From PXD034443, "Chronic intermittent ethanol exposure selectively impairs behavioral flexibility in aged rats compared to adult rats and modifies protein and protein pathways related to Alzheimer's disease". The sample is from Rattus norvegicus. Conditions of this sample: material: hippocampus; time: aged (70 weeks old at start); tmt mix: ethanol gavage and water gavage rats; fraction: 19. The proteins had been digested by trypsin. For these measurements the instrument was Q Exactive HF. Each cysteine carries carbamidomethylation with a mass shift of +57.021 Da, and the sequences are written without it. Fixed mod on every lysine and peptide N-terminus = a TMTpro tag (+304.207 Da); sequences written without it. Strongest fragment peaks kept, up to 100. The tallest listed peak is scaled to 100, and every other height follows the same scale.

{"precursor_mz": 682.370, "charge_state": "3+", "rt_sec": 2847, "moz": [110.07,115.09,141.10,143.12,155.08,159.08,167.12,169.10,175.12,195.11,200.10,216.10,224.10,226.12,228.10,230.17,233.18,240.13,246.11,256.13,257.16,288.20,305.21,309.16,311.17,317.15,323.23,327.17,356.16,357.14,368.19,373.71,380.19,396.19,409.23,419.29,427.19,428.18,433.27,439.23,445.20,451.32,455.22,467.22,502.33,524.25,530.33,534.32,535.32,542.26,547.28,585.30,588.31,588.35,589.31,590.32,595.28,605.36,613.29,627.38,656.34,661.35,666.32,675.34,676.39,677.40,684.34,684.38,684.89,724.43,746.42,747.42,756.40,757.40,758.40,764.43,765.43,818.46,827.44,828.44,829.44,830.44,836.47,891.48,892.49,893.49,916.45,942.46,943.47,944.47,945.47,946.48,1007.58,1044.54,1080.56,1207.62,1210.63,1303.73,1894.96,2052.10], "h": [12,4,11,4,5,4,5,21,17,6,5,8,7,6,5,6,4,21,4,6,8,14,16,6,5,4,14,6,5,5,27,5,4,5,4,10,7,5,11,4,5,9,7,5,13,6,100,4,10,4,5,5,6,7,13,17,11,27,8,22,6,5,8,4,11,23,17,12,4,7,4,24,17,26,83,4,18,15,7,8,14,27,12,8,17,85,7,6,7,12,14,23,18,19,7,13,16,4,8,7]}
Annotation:
175.12 → y1+
588.31 → y6+
756.40 → y8+
827.44 → y9+
942.46 → y10+
433.27 → b1+
534.32 → b2+
605.36 → b3+
676.39 → b4+
891.48 → b7+
305.21 → intact tag
943.47 → y10+ iso1
Candidate sequences:
- QTAASAGLVDAPAPSAASR: probable
Mods: only the fixed ones
Matched intensity: 11%
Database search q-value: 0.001
Protein: Synapsin-2 (Syn2, Q63537)
Location: 94-112
Precursor neutral mass: 2044.088 Da
Residues whose order the peaks leave open: S5-G7, L8-V9, P12-A13, P14-S18